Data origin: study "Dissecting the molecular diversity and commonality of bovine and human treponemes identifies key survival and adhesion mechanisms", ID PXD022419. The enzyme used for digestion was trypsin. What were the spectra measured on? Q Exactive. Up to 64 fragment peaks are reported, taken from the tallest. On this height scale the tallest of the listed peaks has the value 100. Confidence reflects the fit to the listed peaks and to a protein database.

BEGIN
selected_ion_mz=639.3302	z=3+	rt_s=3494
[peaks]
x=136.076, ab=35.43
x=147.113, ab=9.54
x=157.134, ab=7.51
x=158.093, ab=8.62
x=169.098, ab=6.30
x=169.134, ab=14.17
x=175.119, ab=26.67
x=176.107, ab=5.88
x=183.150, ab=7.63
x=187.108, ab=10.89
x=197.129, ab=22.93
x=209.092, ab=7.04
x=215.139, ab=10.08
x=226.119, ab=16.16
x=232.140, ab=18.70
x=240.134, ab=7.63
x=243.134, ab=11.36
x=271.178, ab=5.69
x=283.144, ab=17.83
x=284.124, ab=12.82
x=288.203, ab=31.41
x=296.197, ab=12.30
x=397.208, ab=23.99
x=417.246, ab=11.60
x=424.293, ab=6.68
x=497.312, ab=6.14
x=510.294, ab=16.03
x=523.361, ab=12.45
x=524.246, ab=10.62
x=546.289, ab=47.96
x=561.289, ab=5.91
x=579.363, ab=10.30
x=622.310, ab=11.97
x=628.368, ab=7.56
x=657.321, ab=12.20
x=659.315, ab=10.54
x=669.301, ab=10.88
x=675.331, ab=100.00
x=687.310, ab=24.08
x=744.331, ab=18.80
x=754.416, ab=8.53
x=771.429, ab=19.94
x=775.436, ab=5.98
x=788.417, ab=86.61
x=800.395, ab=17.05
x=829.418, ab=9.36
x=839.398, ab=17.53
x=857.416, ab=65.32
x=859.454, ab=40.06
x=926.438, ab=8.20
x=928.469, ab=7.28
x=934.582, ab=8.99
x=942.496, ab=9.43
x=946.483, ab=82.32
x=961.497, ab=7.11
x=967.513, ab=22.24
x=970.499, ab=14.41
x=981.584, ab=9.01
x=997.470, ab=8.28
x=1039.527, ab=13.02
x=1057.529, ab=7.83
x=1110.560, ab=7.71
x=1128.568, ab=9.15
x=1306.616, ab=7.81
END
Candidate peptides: {"IEGHSYLGISALEEEIR": 0.99}
Modified residues: none
Theoretical neutral mass: 1914.9687 Da
Precursor mass error: +0.0 ppm
Matched intensity: 64%
Bond coverage: 13 of 16
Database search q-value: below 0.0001
Order not fixed by the main ion series: I1-E2, G3-S5
Annotated peaks:
ion	m/z
y5	675.331
y6	788.417
y8	946.483
b8	857.416
y4	546.289
y7	859.454
Y immonium	136.076
y2	288.203
y1	175.119
b6	687.310
b8-H2O	839.398
b7	800.395
b9	970.499
b10-H2O	1039.527
y5-H2O	657.321
y3	417.246
b2	243.134
b6-H2O	669.301
b5	524.246
a6	659.315
a2	215.139
a8	829.418
b11	1128.568
y1-NH3	158.093
b10	1057.529
b11-H2O	1110.560
y8-H2O	928.469
y2-NH3	271.178